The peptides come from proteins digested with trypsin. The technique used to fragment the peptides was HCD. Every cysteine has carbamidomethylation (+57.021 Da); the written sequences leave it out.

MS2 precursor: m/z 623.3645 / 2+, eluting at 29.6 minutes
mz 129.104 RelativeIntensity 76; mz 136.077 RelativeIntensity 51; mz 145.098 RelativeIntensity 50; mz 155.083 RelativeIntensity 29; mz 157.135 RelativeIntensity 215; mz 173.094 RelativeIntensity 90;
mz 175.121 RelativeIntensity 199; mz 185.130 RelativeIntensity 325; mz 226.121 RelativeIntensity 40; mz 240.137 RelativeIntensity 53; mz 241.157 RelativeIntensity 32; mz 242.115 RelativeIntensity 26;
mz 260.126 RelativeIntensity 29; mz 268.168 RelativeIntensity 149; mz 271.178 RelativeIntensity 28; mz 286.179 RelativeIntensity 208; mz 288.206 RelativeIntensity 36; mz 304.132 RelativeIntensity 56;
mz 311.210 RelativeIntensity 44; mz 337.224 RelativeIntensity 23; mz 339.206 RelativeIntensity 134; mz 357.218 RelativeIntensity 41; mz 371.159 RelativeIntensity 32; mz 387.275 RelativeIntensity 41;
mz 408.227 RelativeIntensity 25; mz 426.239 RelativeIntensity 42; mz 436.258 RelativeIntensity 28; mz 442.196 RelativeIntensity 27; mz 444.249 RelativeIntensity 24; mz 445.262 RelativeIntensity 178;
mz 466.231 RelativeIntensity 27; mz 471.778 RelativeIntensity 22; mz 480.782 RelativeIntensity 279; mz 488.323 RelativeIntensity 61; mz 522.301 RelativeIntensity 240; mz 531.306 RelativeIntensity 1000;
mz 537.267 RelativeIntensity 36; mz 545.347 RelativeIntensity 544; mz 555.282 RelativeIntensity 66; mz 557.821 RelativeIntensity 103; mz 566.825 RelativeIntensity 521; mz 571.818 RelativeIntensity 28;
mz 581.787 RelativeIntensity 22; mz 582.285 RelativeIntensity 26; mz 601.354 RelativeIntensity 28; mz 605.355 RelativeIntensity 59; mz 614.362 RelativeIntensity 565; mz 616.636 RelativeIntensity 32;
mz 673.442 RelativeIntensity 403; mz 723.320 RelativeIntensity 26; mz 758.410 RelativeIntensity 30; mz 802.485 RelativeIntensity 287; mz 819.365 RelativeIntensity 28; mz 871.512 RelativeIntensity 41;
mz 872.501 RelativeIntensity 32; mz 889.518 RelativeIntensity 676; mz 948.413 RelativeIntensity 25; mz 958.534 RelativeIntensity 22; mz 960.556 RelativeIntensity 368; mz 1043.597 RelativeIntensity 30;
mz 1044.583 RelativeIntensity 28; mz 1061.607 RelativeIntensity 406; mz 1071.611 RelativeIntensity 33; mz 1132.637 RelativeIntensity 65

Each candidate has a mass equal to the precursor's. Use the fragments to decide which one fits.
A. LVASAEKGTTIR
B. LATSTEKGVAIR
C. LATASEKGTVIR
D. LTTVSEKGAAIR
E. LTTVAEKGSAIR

LATASEKGTVIR (C). A count of matched b and y ions gives 6 for A, 13 for B, 23 for C, 7 for D and 7 for E.

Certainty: 99%
Peak annotations:
| m/z | ion |
|---|---|
| 175.12 | y1 |
| 288.21 | y2 |
| 387.28 | y3 |
| 488.32 | y4 |
| 545.35 | y5 |
| 673.44 | y6 |
| 337.22 | y6 2+ |
| 802.49 | y7 |
| 889.52 | y8 |
| 445.26 | y8 2+ |
| 960.56 | y9 |
| 480.78 | y9 2+ |
| 1061.61 | y10 |
| 531.31 | y10 2+ |
| 1132.64 | y11 |
| 566.83 | y11 2+ |
| 185.13 | b2 |
| 286.18 | b3 |
| 357.22 | b4 |
| 444.25 | b5 |
| 758.41 | b8 |
| 958.53 | b10 |
| 1071.61 | b11 |
| 271.18 | y2-NH3 |
| 871.51 | y8-H2O |
| 436.26 | y8-H2O 2+ |
| 471.78 | y9-H2O 2+ |
| 1043.60 | y10-H2O |
| 1044.58 | y10-NH3 |
| 522.30 | y10-H2O 2+ |
| 557.82 | y11-H2O 2+ |
| 268.17 | b3-H2O |
| 339.21 | b4-H2O |
| 426.24 | b5-H2O |
| 555.28 | b6-H2O |
| 157.14 | a2 |
| 614.36 | parent-H2O 2+ |
| 145.10 | internal AT-CO |
| 155.08 | internal AT-H2O |
| 173.09 | internal AT |
| 242.12 | internal TAS-H2O |
| 260.13 | internal TAS |